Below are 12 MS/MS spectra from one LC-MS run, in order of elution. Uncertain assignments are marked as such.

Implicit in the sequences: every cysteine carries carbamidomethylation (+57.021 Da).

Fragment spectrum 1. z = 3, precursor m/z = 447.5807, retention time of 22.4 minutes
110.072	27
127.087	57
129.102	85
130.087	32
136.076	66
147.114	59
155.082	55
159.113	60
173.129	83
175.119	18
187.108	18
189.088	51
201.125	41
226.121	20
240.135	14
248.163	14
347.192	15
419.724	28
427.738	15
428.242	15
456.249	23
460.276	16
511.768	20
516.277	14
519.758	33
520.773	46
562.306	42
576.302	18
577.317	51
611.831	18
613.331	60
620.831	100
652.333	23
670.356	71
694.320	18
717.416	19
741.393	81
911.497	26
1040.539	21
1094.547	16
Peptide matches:
#1 VSLEGHKEIAEK at M+1 0.99
Backbone bonds with an ion: 9 of 11 | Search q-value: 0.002 | Protein match: Ankyrin repeat domain-containing protein 2 (ANKRD2, A0A6J0V636) | Organism: Pogona vitticeps
Peaks accounted for: 110.07 = imm H; 129.10 = y1-H2O; 130.09 = y1-NH3; 147.11 = y1; 159.11 = a2; 187.11 = b2; 347.19 = y3; 427.74 = y7++; 428.24 = y7++ M+1; 456.25 = y8++; 460.28 = y4; 511.77 = y9-H2O++; 520.77 = y9++; 577.32 = y10++; 611.83 = y11-H2O++; 620.83 = y11++; 717.42 = y6; 911.50 = y8; 1040.54 = y9

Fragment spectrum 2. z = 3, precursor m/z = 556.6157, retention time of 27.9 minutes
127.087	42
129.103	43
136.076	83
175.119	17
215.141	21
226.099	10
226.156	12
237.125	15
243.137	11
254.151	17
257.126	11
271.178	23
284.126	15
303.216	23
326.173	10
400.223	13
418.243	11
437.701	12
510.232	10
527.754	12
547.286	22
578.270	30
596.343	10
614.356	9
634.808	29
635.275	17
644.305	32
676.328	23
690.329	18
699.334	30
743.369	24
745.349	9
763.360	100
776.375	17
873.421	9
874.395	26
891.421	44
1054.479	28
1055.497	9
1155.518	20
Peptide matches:
#1 VK[+43.0058]ELTYQSEEDRK 0.65
#2 [+43.0058]-VKELTYQSEEDRK 0.25
Too few site-determining ions to place the modification firmly.
Peaks accounted for, taking the likeliest candidate: 127.09 = b2-H2O++; 129.10 = y1-H2O; 136.08 = imm Y; 215.14 = internal LT; 243.14 = internal EL; 254.15 = b2-NH3; 271.18 = b2; 303.22 = y2; 400.22 = b3; 418.24 = y3; 437.70 = y7-NH3++; 547.29 = y4; 578.27 = y9++; 596.34 = b5-H2O; 614.36 = b5; 634.81 = y10++; 676.33 = y5; 690.33 = y11-H2O++; 699.33 = y11++; 745.35 = y6-H2O; 763.36 = y6; 776.38 = y12-NH3++; 873.42 = y7-H2O; 874.40 = y7-NH3; 891.42 = y7; 1054.48 = y8

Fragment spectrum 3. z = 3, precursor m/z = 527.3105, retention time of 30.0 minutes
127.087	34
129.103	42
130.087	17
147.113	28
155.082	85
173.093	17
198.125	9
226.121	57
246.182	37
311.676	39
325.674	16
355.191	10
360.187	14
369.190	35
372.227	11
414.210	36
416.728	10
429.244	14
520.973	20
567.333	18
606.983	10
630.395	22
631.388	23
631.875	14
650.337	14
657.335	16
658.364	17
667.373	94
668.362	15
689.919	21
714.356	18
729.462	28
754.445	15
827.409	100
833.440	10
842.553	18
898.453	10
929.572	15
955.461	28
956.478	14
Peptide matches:
#1 AEGRVHSLVLRDVK at M+1 0.99
Backbone bonds with an ion: 9 of 13 | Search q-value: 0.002 | Protein match: Titin (TTN, A0ABM5EUM0) | Organism: Pogona vitticeps
Peaks accounted for: 129.10 = y1-H2O; 130.09 = y1-NH3; 147.11 = y1; 173.09 = a2; 246.18 = y2; 325.67 = b6++; 360.19 = b7-H2O++; 369.19 = b7++; 414.21 = b4; 416.73 = b8-H2O++; 520.97 = p-H2O+++; 630.40 = y5; 650.34 = b6; 658.36 = b12-H2O++; 667.37 = b12++; 689.92 = y12++; 729.46 = y6; 754.45 = y13++; 833.44 = b8-NH3; 842.55 = y7; 929.57 = y8

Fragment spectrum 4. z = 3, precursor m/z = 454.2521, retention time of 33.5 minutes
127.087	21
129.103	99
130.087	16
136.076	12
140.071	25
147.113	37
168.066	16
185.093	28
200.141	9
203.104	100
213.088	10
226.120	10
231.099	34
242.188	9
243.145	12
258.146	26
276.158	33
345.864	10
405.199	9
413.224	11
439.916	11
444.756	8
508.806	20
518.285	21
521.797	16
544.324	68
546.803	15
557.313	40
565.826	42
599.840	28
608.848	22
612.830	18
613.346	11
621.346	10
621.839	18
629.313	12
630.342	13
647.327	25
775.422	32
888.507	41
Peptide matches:
#1 TEAK[+43.0058]LKEIEEK 0.55
#2 [+43.0058]-TEAKLKEIEEK 0.10
Too few site-determining ions to place the modification firmly.
Peaks accounted for, taking the likeliest candidate: 129.10 = y1-H2O; 130.09 = y1-NH3; 147.11 = y1; 203.10 = y3++; 213.09 = b2-H2O; 231.10 = b2; 242.19 = internal LK; 243.15 = internal AK[+43.0058]; 258.15 = y2-H2O; 276.16 = y2; 405.20 = y3; 413.22 = b7-H2O++; 444.76 = y7++; 518.29 = y4; 521.80 = y8-NH3++; 557.31 = y9-NH3++; 565.83 = y9++; 621.35 = y10-H2O++; 621.84 = y10-NH3++; 629.31 = y5-H2O; 630.34 = y10++; 647.33 = y5; 775.42 = y6; 888.51 = y7

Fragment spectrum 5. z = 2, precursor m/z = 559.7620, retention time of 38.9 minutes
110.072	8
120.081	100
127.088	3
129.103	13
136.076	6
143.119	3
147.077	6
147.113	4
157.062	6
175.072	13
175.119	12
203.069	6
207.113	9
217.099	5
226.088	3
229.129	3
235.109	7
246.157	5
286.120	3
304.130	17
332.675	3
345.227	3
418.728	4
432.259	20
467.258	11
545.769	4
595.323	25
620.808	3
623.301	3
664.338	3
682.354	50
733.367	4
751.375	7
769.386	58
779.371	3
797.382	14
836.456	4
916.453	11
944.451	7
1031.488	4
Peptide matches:
#1 SSFS[+27.9949]SYSVAR 0.90
Backbone bonds with an ion: 9 of 9 | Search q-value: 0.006 | Protein match: Keratin, type II cytoskeletal 6A-like (LOC110090296, A0A6J0VBD4) | Organism: Pogona vitticeps
Peaks accounted for: 120.08 = imm F; 136.08 = imm Y; 147.08 = a2; 157.06 = b2-H2O; 175.07 = b2; 175.12 = y1; 203.07 = internal S[+27.9949]S; 207.11 = internal SF-CO; 217.10 = internal SF-H2O; 229.13 = y2-NH3; 235.11 = internal SF; 246.16 = y2; 304.13 = b3-H2O; 332.68 = y6-H2O++; 345.23 = y3; 432.26 = y4; 595.32 = y5; 664.34 = y6-H2O; 682.35 = y6; 779.37 = y7-H2O; 797.38 = y7; 944.45 = y8; 1031.49 = y9

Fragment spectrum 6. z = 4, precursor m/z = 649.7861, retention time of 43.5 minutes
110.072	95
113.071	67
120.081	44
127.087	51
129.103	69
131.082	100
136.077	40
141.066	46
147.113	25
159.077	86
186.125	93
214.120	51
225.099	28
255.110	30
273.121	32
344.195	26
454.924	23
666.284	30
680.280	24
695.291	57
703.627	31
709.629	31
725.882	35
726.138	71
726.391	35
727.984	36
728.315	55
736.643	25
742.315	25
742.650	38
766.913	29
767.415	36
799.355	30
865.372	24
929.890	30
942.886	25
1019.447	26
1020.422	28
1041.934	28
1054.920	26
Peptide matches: no confident match

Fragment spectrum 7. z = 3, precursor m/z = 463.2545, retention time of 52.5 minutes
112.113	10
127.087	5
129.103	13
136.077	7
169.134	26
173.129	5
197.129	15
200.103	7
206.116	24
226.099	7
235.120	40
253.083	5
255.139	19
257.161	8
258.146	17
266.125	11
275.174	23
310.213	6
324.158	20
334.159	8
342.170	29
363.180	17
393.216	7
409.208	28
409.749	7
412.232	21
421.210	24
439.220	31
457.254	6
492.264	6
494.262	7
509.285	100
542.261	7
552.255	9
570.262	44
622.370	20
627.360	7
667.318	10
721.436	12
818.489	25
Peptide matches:
#1 [+26.0157]-IDSPMPVIPHQK 0.90
Backbone bonds with an ion: 8 of 11 | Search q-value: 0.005
Peaks accounted for: 112.11 = a1; 129.10 = y1-H2O; 169.13 = internal PV-CO; 197.13 = internal PV; 235.12 = internal PH; 257.16 = y2-H2O; 258.15 = y2-NH3; 266.13 = internal HQ; 275.17 = y2; 310.21 = internal PVI; 324.16 = b3-H2O; 342.17 = b3; 363.18 = internal PHQ; 409.75 = y7++; 412.23 = y3; 421.21 = b4-H2O; 439.22 = b4; 457.25 = p-H2O+++; 492.26 = y4-NH3; 509.29 = y4; 552.26 = b5-H2O; 570.26 = b5; 622.37 = y5; 667.32 = b6; 721.44 = y6; 818.49 = y7

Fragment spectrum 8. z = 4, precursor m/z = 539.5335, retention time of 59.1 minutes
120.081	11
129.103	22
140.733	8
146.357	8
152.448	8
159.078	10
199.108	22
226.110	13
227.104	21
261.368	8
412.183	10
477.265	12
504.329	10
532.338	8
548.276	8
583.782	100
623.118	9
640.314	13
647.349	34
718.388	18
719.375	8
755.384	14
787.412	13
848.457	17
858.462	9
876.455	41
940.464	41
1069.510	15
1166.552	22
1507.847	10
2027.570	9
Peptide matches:
#1 YRVLN[+0.9840]ASAIPEGQFMDSKK 0.90
Backbone bonds with an ion: 8 of 18
Peaks accounted for: 120.08 = imm F; 129.10 = y1-H2O; 159.08 = internal AS; 199.11 = internal PE-CO; 227.10 = internal PE; 412.18 = internal PEGQ; 477.27 = y4; 583.78 = y10++; 640.31 = y11++; 647.35 = b5; 718.39 = b6; 755.38 = y6; 787.41 = b7-H2O; 848.46 = a8; 858.46 = b8-H2O; 876.46 = b8; 940.46 = y8; 1069.51 = y9; 1166.55 = y10

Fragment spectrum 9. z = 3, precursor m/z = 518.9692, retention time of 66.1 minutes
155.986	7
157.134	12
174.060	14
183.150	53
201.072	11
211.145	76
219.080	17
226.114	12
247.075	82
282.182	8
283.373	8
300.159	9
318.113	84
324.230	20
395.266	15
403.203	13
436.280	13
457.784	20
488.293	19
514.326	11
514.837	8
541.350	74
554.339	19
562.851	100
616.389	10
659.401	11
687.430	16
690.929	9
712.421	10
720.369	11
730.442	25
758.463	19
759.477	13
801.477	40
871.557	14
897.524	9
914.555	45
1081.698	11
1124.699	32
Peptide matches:
#1 MDAIPILAAK[+43.0058]ANRK 0.45
#2 MDAIPIIAAK[+43.0058]ANRK 0.45
The I/L forms fit the peaks equally well.
Peaks accounted for, taking the likeliest candidate: 183.15 = internal IP-CO; 211.15 = internal IP; 219.08 = a2; 247.08 = b2; 282.18 = internal AIP; 300.16 = internal DAI; 318.11 = b3; 324.23 = internal IPI; 395.27 = internal AIPI; 457.78 = y8++; 488.29 = y4; 514.33 = y9++; 554.34 = y10-NH3++; 562.85 = y10++; 659.40 = y5; 712.42 = y13++; 730.44 = y6; 801.48 = y7; 897.52 = y8-NH3; 914.56 = y8; 1124.70 = y10

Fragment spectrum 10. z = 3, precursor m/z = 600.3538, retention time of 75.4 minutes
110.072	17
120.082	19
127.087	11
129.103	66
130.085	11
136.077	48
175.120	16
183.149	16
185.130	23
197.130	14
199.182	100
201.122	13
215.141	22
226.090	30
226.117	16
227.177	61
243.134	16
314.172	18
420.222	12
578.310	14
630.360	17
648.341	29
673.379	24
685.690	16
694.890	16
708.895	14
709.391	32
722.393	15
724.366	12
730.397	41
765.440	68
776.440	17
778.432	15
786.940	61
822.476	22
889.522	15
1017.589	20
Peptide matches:
#1 ILLAELEQLKGK[+43.0058]GTSR 0.85
Backbone bonds with an ion: 10 of 15 | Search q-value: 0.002 | Protein match: Vimentin (VIM, A0A6J0UNM8) | Organism: Pogona vitticeps
Peaks accounted for: 175.12 = y1; 185.13 = internal LA; 199.18 = a2; 215.14 = internal EL-CO; 227.18 = b2; 243.13 = internal EL; 314.17 = internal LAE; 420.22 = y4; 630.36 = y11++; 648.34 = y6; 694.89 = y12++; 730.40 = y13++; 776.44 = y7; 778.43 = y14-NH3++; 786.94 = y14++; 889.52 = y8; 1017.59 = y9

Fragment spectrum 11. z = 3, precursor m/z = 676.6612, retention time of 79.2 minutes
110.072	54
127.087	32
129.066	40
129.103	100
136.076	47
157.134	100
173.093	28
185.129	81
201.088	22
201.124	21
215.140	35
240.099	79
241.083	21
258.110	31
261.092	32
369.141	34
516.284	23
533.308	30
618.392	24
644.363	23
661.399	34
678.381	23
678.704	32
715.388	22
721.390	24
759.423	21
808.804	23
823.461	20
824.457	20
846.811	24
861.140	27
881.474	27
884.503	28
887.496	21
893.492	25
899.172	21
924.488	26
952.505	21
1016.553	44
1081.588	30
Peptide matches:
#1 MEVDDLSSNIDYLTK[+43.0058]NK 0.25
#2 MEVDDLSSNIDYLTKNK[+43.0058] 0.15
Too few site-determining ions to place the modification firmly.
Peaks accounted for, taking the likeliest candidate: 129.10 = y1-H2O; 136.08 = imm Y; 261.09 = b2; 516.28 = y4-NH3; 533.31 = y4; 924.49 = y7

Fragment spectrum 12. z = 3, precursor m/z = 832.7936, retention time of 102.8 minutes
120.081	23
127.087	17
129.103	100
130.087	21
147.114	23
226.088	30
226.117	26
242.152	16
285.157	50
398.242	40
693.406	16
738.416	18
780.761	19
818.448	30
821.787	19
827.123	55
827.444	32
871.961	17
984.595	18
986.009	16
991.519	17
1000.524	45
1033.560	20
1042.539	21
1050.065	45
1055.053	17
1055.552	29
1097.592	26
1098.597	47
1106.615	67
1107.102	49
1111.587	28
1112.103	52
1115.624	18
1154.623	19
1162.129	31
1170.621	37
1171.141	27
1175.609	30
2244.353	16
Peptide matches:
#1 [+43.0058]-IQLVEEELDRAQERLATALQK 0.35
Peaks accounted for: 129.10 = a1; 130.09 = y1-NH3; 147.11 = y1; 242.15 = internal QL; 285.16 = b2; 398.24 = b3; 780.76 = y20+++; 827.12 = p-NH3+++; 991.52 = y17-H2O++; 1000.52 = y17++; 1050.07 = y18++; 1055.05 = b18++; 1055.55 = b18++ M+1; 1097.59 = y19-H2O++; 1106.62 = y19++; 1111.59 = b19++; 1162.13 = y20-NH3++; 1170.62 = y20++; 1175.61 = b20++

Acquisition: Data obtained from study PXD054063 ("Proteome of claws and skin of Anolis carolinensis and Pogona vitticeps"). The study's record names Anolis carolinensis and Pogona vitticeps. Recorded for this sample: material: back skin. Cleavage enzyme: trypsin. Fragment spectra were generated by HCD and measured on Orbitrap Exploris 480.